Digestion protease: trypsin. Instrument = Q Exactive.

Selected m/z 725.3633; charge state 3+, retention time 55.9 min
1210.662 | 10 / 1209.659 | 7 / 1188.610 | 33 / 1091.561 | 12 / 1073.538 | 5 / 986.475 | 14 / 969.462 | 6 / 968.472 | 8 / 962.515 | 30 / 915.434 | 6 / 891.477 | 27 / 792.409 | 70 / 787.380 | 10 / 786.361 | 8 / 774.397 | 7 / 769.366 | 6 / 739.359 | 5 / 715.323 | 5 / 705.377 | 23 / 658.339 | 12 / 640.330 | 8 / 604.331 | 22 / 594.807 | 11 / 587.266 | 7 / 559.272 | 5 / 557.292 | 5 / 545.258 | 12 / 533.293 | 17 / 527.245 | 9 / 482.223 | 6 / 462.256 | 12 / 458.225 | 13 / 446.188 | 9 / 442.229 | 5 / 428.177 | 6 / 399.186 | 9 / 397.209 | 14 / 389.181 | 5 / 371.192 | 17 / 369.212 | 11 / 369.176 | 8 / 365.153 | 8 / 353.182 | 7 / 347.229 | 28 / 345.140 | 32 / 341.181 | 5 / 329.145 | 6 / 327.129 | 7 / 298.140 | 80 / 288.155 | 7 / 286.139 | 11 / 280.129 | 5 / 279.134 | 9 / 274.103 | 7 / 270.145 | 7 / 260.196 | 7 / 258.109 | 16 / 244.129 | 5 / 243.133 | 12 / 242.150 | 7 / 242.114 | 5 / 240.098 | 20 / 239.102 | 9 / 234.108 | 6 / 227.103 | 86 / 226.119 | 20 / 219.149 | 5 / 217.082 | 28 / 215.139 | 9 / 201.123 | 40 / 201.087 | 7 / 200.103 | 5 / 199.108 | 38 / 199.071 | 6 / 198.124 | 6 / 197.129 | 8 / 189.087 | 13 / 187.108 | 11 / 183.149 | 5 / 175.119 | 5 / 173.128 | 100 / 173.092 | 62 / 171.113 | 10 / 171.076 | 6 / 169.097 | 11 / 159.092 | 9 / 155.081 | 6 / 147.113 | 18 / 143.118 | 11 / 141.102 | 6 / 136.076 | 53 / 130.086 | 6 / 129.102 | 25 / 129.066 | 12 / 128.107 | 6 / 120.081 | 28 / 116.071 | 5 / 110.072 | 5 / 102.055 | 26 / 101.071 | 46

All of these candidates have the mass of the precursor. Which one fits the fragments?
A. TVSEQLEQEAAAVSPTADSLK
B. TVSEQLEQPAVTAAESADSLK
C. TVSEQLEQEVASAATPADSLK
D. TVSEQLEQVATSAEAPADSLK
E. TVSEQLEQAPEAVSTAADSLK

Answer E: TVSEQLEQAPEAVSTAADSLK. Matching the b and y ions to the spectrum gives 11 for A, 12 for B, 11 for C, 11 for D and 20 for E.

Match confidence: almost certain, 99%
Fragment annotation: 173.128 = a2; 298.140 = internal APE; 792.409 = y8; 101.071 = Q immonium; 201.123 = b2; 1188.610 = y12; 345.140 = internal SEQ; 962.515 = y10; 347.229 = y3; 891.477 = y9; 102.055 = E immonium; 129.102 = y1-H2O; 705.377 = y7; 604.331 = y6; 226.119 = internal TAA-H2O; 147.113 = y1; 371.192 = internal EQL; 533.293 = y5; 258.109 = internal AAD; 397.209 = internal PEAV; 986.475 = b9; 458.225 = internal SEQL; 1091.561 = y11; 462.256 = y4; 658.339 = b6; 545.258 = b5; 594.807 = y12++; 787.380 = b7; 527.245 = b5-H2O; 399.186 = b4-H2O; 640.330 = b6-H2O; 968.472 = b9-H2O; 369.176 = internal APEA; 288.155 = b3; 774.397 = y8-H2O; 260.196 = y2; 327.129 = internal SEQ-H2O; 274.103 = internal ADS; 270.145 = b3-H2O; 353.182 = internal EQL-H2O; 915.434 = b8; 130.086 = y1-NH3; 769.366 = b7-H2O; 329.145 = internal EQA; 244.129 = internal TAA; 280.129 = internal APE-H2O; 442.229 = internal LEQA; 1073.538 = y11-H2O